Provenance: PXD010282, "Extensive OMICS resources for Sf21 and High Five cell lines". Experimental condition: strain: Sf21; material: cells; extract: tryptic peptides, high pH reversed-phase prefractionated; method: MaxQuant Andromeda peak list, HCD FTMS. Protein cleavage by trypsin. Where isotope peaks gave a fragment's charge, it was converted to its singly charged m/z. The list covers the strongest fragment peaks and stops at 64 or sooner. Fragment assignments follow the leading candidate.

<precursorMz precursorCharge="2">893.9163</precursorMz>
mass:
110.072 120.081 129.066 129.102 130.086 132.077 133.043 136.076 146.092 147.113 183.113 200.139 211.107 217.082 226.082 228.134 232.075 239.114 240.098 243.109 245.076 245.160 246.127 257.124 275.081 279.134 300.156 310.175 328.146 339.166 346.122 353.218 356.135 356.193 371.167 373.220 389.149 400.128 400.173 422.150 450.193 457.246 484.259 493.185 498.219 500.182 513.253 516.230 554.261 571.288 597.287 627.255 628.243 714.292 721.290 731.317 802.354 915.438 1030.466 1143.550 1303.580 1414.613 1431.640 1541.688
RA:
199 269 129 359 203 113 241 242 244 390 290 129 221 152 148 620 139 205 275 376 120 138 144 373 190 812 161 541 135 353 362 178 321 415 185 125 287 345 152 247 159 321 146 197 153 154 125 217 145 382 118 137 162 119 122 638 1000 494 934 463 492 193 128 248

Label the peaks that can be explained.
y1 +K 147.113, y2 +Y 310.175, y3 +F 457.246, y4 +N 571.288, y5 +C(+57.02) 731.317, y6 +A 802.354, y7 +I 915.438, y8 +D 1030.466, y9 +I 1143.550, y10 +C(+57.02) 1303.580, y11 +Q 1431.640, b2 +LN 228.134, b3 +Q 356.193, y1-H2O 129.102, y1-NH3 130.086, y4-NH3 554.261, y5-NH3 714.292, y11-NH3 1414.613, y12-H2O 1541.688, b2-NH3 211.107, b3-NH3 339.166, b5-NH3 627.255, a2 200.139, int. AC(+57.02) 232.075, int. NQ 243.109, int. QQ 257.124, int. C(+57.02)N 275.081, int. DIA 300.156, int. NQQ 371.167, int. C(+57.02)ID 389.149, int. C(+57.02)NF 422.150, int. AC(+57.02)NF 493.185, imm(F) 120.081, imm(C(cam)) 133.043, imm(Y) 136.076

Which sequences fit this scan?
LNQQC(+57.02)IDIAC(+57.02)NFYK, 0.99